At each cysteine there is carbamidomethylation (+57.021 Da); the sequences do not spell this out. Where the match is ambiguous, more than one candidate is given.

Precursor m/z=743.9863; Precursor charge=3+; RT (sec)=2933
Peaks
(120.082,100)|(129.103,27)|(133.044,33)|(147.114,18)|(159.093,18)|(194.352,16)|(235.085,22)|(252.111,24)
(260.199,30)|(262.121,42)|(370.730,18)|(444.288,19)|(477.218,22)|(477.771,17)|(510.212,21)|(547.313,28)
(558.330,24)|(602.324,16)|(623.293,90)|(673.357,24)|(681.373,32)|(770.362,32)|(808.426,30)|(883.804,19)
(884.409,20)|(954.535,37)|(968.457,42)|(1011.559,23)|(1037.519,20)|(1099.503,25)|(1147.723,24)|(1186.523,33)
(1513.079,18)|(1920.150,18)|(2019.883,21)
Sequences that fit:
* NHGGSGIFNCSMCNFTADIK (0.99)
Theoretical neutral mass: 2228.9401 Da
Intensity explained: 61%
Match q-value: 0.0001
Protein match: Zinc finger protein 91-like isoform X1 (LOC113500940, A0A7E5WAF0)
Location: 236-255
Protein's organism: Trichoplusia ni
Measured neutral mass: 2228.937 Da
Identified fragments:
immonium F 120.082
b(7) 623.293
internal FN 262.121
y(8) 968.457
y(10) 1186.523
immonium C(cam) 133.044
b(8) 770.362
y(2) 260.199
y(7) 808.426
y(5) 547.313
y(1)-H2O 129.103
y(9) 1099.503
b(2) 252.111
b(2)-NH3 235.085
b(6) 510.212
b(9) 884.409
y(1) 147.114

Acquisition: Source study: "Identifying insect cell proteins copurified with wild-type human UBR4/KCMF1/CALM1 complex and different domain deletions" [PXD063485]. Sampled organism(s): Trichoplusia ni. Sample details: strain: High Five cells; material: purified recombinant human UBR4/KCMF1/CALM1 complex with copurified insect proteins; extract: HisTrap affinity and size-exclusion purification. Digested with trypsin. Setup: Orbitrap Exploris 480, HCD.